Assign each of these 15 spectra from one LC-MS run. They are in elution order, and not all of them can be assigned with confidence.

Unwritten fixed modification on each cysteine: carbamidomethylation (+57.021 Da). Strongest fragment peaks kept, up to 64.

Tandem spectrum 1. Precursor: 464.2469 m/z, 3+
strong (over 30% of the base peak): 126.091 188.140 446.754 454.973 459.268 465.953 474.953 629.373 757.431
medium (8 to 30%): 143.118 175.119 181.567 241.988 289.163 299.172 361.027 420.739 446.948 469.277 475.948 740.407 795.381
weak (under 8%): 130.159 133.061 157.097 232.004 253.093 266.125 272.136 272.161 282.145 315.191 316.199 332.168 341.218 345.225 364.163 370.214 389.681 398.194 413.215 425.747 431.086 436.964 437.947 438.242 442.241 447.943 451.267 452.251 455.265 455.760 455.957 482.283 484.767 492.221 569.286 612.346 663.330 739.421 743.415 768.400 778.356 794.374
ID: no confident match

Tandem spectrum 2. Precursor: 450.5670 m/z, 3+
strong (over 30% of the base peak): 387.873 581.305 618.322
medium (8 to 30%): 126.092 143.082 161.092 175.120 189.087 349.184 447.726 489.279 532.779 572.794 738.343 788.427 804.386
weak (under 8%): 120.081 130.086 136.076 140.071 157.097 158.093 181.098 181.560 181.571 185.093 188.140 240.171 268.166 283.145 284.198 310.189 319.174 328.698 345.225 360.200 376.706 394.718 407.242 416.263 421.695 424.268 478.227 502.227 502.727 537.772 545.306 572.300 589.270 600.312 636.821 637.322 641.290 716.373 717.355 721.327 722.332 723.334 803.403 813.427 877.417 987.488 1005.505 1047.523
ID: STPK(ac)RPYESSR
P(correct): 0.99
Theoretical neutral mass: 1348.6735 Da; Error: +4.2 ppm; Order not shown by the fragments: S1-T2
Peak assignments: 126.092 imm K(ac)-NH3; 136.076 imm Y; 158.093 y1-NH3; 161.092 a2; 175.120 y1; 189.087 b2; 240.171 PK(ac)-CO internal; 268.166 PK(ac) internal; 349.184 y3; 387.873 y9+++; 424.268 PK(ac)R internal; 447.726 y7++; 478.227 y4; 532.779 y8++; 572.300 y9-H2O++; 572.794 y9-NH3++; 581.305 y9++; 641.290 y5; 738.343 y6; 813.427 PK(ac)RPYE internal; 877.417 y7-NH3; 1047.523 y8-NH3

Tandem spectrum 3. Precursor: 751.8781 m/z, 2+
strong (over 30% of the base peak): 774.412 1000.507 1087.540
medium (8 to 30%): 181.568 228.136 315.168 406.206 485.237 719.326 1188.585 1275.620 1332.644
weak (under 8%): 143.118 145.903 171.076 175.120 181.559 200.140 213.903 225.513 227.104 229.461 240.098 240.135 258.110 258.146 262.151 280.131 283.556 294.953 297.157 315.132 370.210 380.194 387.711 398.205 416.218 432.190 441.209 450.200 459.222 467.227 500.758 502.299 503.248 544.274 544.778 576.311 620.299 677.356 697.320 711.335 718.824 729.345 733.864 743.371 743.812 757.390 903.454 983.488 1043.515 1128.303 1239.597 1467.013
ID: K(ac)GSTSPEPTK(ac)GSSR
P(correct): 0.90
Theoretical neutral mass: 1501.7373 Da; Error: +2.9 ppm; Organism: Saccharomyces cerevisiae; Order not shown by the fragments: G11-S12
Peak assignments: 143.118 a1; 175.120 y1; 200.140 a2; 227.104 PE internal; 228.136 b2; 262.151 y2; 297.157 b3-H2O; 315.168 b3; 387.711 y7++; 398.205 b4-H2O; 406.206 y4; 416.218 b4; 485.237 b5-H2O; 500.758 y9++; 503.248 b5; 544.274 y10++; 544.778 y10++ M+1; 576.311 y5; 677.356 y6; 711.335 b7-H2O; 729.345 b7; 743.371 parent-NH3++; 757.390 y7-NH3; 774.412 y7; 903.454 y8; 983.488 y9-NH3; 1000.507 y9; 1087.540 y10; 1188.585 y11; 1275.620 y12; 1332.644 y13

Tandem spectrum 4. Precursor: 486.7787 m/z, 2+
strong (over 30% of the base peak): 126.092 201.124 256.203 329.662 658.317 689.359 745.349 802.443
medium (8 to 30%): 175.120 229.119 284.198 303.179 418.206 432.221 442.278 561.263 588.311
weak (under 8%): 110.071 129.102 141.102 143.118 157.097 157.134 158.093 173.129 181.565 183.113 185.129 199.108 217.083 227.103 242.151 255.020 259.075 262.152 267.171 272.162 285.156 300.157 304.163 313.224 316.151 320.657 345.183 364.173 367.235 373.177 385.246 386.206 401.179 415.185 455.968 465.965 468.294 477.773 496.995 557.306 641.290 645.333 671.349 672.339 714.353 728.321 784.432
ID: K(ac)LTK(ac)NER
P(correct): 0.90
Theoretical neutral mass: 971.5400 Da; Error: +2.9 ppm; Organism: Saccharomyces cerevisiae; Order not shown by the fragments: none
Peak assignments: 126.092 imm K(ac)-NH3; 143.118 a1; 158.093 y1-NH3; 175.120 y1; 256.203 a2; 267.171 b2-NH3; 272.162 TK(ac) internal; 284.198 b2; 285.156 K(ac)N internal; 304.163 y2; 345.183 y5++; 367.235 b3-H2O; 385.246 b3; 386.206 TK(ac)N internal; 401.179 y3-NH3; 418.206 y3; 477.773 parent-H2O++; 588.311 y4; 671.349 y5-H2O; 672.339 y5-NH3; 689.359 y5; 784.432 y6-H2O; 802.443 y6

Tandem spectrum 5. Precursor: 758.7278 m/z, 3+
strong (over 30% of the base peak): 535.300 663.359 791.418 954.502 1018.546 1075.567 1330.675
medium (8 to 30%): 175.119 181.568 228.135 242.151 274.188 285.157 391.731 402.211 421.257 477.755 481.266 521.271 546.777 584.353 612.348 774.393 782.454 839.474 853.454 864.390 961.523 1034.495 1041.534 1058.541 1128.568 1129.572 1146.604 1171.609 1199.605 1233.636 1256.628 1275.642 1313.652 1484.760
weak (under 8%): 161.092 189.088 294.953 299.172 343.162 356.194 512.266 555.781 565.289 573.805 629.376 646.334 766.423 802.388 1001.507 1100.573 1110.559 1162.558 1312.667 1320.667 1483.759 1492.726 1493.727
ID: TSGRPIK(ac)GDSSAGGK(ac)QQNFVR
P(correct): 0.90
Theoretical neutral mass: 2273.1513 Da; Error: +4.5 ppm; Organism: Saccharomyces cerevisiae; Order not shown by the fragments: T1-S2, G3-R4, P5-I6
Peak assignments: 161.092 a2; 175.119 y1; 189.088 b2; 228.135 K(ac)G internal; 274.188 y2; 285.157 GGK(ac) internal; 299.172 K(ac)Q internal; 343.162 K(ac)GD internal; 356.194 GK(ac)Q internal; 391.731 b7++; 402.211 b4; 421.257 y3; 477.755 b9++; 481.266 y7++; 512.266 b10-H2O++; 521.271 b10++; 535.300 y4; 555.781 b11-H2O++; 565.289 y10-NH3++; 573.805 y10++; 584.353 a6; 612.348 b6; 646.334 y5-NH3; 663.359 y5; 774.393 y6-NH3; 782.454 b7; 791.418 y6; 839.474 b8; 954.502 b9; 961.523 y7; 1018.546 y8; 1041.534 b10; 1058.541 y9-NH3; 1075.567 y9; 1100.573 a11; 1110.559 b11-H2O; 1128.568 b11; 1129.572 y10-NH3; 1146.604 y10; 1171.609 a12; 1199.605 b12; 1233.636 y11; 1256.628 b13; 1313.652 b14; 1320.667 y12; 1483.759 b15; 1484.760 b15 M+1; 1492.726 y14; 1493.727 y14 M+1

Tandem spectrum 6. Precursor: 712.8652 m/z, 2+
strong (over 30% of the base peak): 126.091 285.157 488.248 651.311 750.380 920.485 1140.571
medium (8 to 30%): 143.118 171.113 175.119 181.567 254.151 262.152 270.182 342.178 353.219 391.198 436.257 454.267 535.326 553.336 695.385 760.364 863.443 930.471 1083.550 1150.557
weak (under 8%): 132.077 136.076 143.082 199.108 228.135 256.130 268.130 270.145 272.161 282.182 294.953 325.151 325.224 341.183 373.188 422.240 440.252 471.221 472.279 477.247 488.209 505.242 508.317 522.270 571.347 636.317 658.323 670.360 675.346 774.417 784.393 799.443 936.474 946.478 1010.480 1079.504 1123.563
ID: NK(ac)GYK(ac)VYPESR
P(correct): 0.90
Theoretical neutral mass: 1423.7096 Da; Error: +4.4 ppm; Organism: Saccharomyces cerevisiae; Order not shown by the fragments: N1-K2
Peak assignments: 126.091 imm K(ac)-NH3; 136.076 imm Y; 143.118 imm K(ac); 175.119 y1; 228.135 K(ac)G internal; 262.152 y2; 268.130 b2-NH3; 270.182 K(ac)V internal; 285.157 b2; 325.151 b3-NH3; 342.178 b3; 373.188 y3-H2O; 391.198 y3; 471.221 y4-NH3; 477.247 a4; 488.248 y4; 505.242 b4; 651.311 y5; 658.323 b5-NH3; 675.346 b5; 750.380 y6; 774.417 b6; 920.485 y7; 1083.550 y8; 1140.571 y9

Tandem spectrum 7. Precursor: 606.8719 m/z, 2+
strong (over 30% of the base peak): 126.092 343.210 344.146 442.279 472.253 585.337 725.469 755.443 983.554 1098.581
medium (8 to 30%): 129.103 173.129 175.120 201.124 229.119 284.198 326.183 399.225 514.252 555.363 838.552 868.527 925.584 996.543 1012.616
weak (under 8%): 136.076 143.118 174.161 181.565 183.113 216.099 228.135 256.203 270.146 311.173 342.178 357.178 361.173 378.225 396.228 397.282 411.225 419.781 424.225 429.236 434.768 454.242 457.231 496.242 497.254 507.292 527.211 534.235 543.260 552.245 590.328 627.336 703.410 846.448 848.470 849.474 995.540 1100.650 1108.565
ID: ISSSIK(ac)LPK(ac)R
P(correct): 0.90
Theoretical neutral mass: 1211.7238 Da; Error: +4.5 ppm; Organism: Saccharomyces cerevisiae; Order not shown by the fragments: I1-S2, P8-K9
Peak assignments: 126.092 imm K(ac)-NH3; 143.118 imm K(ac); 173.129 a2; 175.120 y1; 183.113 b2-H2O; 201.124 b2; 270.146 b3-H2O; 357.178 b4-H2O; 397.282 IK(ac)L internal; 419.781 y6++; 442.279 y3; 555.363 y4; 725.469 y5; 838.552 y6; 925.584 y7; 1012.616 y8

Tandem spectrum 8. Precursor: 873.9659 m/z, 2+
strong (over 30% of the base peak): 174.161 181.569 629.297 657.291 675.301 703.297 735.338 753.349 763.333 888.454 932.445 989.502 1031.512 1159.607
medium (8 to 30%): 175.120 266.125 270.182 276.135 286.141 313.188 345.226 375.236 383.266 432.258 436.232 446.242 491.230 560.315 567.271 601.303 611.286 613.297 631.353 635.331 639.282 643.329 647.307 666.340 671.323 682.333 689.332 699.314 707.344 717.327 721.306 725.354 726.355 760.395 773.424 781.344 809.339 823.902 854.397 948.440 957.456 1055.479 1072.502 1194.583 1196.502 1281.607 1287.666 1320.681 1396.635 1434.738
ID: LAQFQK(carb)TNGNNISIR
P(correct): 0.25
Could also be: another sequence or form 0.75
Peak assignments: 175.120 y1; 313.188 b3; 375.236 y3; 635.331 y11-H2O++; 773.424 y7; 1031.512 b9; 1159.607 y10; 1287.666 y11; 1434.738 y12

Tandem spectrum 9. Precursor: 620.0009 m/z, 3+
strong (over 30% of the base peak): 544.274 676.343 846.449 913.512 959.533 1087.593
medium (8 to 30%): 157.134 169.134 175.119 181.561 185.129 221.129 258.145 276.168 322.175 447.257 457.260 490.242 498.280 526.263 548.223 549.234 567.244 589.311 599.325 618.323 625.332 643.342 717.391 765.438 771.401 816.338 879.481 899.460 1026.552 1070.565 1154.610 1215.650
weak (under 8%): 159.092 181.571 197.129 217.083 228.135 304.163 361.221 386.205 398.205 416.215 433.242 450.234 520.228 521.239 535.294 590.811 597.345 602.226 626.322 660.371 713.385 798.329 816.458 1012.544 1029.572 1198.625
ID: K(ac)SGTQVQQIK(ac)SVWER
P(correct): 0.75
Could also be: (ac)-KSGTQVQQIK(ac)SVWER 0.10; another sequence or form 0.15
Organism: Saccharomyces cerevisiae
Peak assignments for the leading candidate: 159.092 imm W; 175.119 y1; 228.135 QV internal; 258.145 b2; 304.163 y2; 322.175 b6++; 386.205 b7++; 398.205 b4-H2O; 416.215 b4; 450.234 b8++; 490.242 y3; 526.263 b5-H2O; 535.294 y8-H2O++; 544.274 b5; 589.311 y4; 599.325 y9-H2O++; 625.332 b6-H2O; 626.322 b6-NH3; 643.342 b6; 676.343 y5; 713.385 y11-NH3++; 771.401 b7; 846.449 y6; 899.460 b8; 959.533 y7; 1012.544 b9; 1070.565 y8-NH3; 1087.593 y8; 1198.625 y9-NH3; 1215.650 y9

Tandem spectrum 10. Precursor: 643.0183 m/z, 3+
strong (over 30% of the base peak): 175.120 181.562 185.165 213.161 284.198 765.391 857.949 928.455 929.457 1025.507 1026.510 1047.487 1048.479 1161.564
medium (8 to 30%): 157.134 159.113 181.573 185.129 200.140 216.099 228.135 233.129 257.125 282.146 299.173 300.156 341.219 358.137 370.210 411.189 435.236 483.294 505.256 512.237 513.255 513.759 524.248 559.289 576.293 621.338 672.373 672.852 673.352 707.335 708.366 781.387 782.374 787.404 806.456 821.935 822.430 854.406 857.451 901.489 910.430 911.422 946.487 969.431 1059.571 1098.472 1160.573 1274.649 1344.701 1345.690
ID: VLAIGQALIHENYTVER as its M+1 isotope
P(correct): 0.70
Could also be: VLAIGQ(deam)ALIHENYTVER 0.05; another sequence or form 0.25
Peak assignments for the leading candidate: 175.120 y1; 185.165 a2; 213.161 b2; 257.125 GQA internal; 284.198 b3; 299.173 IGQ internal; 370.210 AIGQ internal; 524.248 y8++; 672.852 y11++; 673.352 y11++ M+1; 765.391 y13++; 781.387 y6; 821.935 y14++; 822.430 y14++ M+1; 857.451 y15++; 857.949 y15++ M+1; 910.430 y7; 1047.487 y8; 1160.573 y9; 1344.701 y11

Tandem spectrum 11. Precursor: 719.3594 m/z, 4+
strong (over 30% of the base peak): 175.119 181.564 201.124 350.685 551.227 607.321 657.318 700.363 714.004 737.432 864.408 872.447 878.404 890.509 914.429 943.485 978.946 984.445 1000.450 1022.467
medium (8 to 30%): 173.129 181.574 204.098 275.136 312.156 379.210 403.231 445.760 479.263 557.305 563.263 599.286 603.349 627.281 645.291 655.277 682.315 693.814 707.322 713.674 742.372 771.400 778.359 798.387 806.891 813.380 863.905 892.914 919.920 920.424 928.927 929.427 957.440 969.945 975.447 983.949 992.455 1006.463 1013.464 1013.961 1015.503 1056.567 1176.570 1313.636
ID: DLLHQLK(ac)QEDEGLHK(ac)QCDSLLDR
P(correct): 0.90
Theoretical neutral mass: 2873.3978 Da; Error: +3.7 ppm; Organism: Saccharomyces cerevisiae; Order not shown by the fragments: D1-H4, L6-K7, G12-L13, C17-D18, S19-L20, L21-D22
Peak assignments: 175.119 y1; 201.124 a2; 350.685 y6-H2O++; 379.210 LHQ internal; 403.231 y3; 445.760 b7++; 479.263 b4; 603.349 y5; 607.321 b5; 657.318 y10++; 700.363 y6-H2O; 742.372 y12++; 798.387 y13-NH3++; 806.891 y13++; 864.408 y14++; 878.404 y7; 890.509 b7; 919.920 y15-H2O++; 920.424 y15-NH3++; 928.927 y15++; 929.427 y15++ M+1; 983.949 y16-H2O++; 984.445 y16-NH3++; 1006.463 y8; 1176.570 y9; 1313.636 y10

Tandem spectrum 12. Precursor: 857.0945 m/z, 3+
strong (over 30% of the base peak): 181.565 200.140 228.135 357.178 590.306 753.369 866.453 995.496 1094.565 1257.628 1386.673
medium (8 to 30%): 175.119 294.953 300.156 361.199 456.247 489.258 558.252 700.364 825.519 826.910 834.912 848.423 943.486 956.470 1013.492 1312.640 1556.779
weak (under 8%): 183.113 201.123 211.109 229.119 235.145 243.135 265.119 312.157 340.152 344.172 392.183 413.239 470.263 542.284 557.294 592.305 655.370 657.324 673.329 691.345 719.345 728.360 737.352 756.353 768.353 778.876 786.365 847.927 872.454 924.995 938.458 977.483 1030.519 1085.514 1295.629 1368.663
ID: NIEVTDGNK(ac)K(ac)EYVELYTQWR
P(correct): 0.90
Theoretical neutral mass: 2568.2496 Da; Error: +4.7 ppm; Organism: Saccharomyces cerevisiae; Order not shown by the fragments: N1-I2, D6-K9
Peak assignments: 175.119 y1; 183.113 VT-H2O internal; 200.140 a2; 201.123 VT internal; 211.109 b2-NH3; 228.135 b2; 229.119 EV internal; 243.135 IE internal; 265.119 YT internal; 300.156 K(ac)E internal; 340.152 b3-NH3; 344.172 y2-NH3; 357.178 b3; 361.199 y2; 392.183 EYV internal; 456.247 b4; 470.263 K(ac)K(ac)E internal; 489.258 y3; 557.294 b5; 590.306 y4; 592.305 b10++; 753.369 y5; 866.453 y6; 977.483 y7-H2O; 995.496 y7; 1013.492 b9; 1094.565 y8; 1257.628 y9; 1312.640 b11; 1368.663 y10-H2O; 1386.673 y10; 1556.779 y11

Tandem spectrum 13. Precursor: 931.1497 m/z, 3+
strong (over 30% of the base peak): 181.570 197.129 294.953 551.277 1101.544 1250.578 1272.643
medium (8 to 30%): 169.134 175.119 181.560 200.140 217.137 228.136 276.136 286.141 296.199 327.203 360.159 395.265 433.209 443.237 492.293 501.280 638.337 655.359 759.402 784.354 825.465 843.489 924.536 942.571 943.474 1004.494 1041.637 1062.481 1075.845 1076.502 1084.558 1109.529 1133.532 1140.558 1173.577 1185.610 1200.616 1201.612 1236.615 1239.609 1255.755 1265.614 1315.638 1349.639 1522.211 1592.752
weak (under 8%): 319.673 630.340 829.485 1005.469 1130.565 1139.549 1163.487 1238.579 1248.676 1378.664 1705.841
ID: GIDFK(ac)GVNLVINYDVPGSSQAYVHR as its M+1 isotope
P(correct): 0.90
Theoretical neutral mass: 2789.4137 Da; Organism: Saccharomyces cerevisiae; Order not shown by the fragments: G1-D3, K5-V7, N8-V10, N12-Y13, G17-H24
Peak assignments: 175.119 y1; 286.141 b3; 327.203 K(ac)GV internal; 433.209 b4; 551.277 y10++; 759.402 b7; 1004.494 y9; 1101.544 y10; 1200.616 y11; 1201.612 y11 M+1; 1315.638 y12; 1592.752 y14; 1705.841 y15

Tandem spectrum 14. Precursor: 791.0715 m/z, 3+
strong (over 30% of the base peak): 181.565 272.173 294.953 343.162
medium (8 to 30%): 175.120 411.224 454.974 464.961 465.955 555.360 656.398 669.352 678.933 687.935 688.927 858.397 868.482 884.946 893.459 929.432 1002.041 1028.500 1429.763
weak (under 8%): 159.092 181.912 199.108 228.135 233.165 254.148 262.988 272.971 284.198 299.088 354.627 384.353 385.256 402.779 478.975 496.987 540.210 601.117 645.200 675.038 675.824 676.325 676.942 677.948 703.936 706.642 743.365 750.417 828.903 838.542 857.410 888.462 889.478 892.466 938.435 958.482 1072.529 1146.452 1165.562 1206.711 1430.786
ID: INDLFIETFLHVANGEK(carb)DPR
P(correct): 0.75
Could also be: another sequence or form 0.25
Peak assignments: 175.120 y1; 228.135 b2; 272.173 y2; 343.162 b3; 858.397 y7; 884.946 y15++; 929.432 y8; 958.482 y16++; 1028.500 y9; 1072.529 y18++; 1165.562 y10

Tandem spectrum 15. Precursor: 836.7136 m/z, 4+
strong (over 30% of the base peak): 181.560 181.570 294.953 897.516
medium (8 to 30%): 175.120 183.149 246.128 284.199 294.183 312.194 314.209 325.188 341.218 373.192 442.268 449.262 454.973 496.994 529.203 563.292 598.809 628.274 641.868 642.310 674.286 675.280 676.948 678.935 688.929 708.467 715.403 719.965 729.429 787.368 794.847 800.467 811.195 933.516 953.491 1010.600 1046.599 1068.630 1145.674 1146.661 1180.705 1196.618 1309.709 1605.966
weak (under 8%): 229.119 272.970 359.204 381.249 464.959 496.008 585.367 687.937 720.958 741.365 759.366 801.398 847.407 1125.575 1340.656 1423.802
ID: CLVGEDIPLNQGCLK(ac)PLTIK(ac)IPAGSLLSPR
P(correct): 0.35
Could also be: another sequence or form 0.65
Peak assignments: 175.120 y1; 246.128 a2; 294.183 PLT-H2O internal; 312.194 PLT internal; 314.209 SLL internal; 325.188 PLN internal; 359.204 y3; 373.192 b3; 381.249 LK(ac)P internal; 449.262 y9++; 585.367 y5; 674.286 b6; 708.467 PLTIK(ac)I internal; 729.429 y7; 787.368 b7; 800.467 y8; 897.516 y9; 1010.600 y10; 1180.705 y11

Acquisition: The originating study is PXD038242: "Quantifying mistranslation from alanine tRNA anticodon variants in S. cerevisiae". The analysed material came from Saccharomyces cerevisiae. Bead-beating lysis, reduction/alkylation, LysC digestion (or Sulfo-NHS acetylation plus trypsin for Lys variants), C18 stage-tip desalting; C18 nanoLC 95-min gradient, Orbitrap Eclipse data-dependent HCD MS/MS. Conditions of this sample: material: cells; medium: medium lacking leucine and uracil. Proteins were digested with trypsin. These are HCD spectra acquired on Orbitrap Eclipse.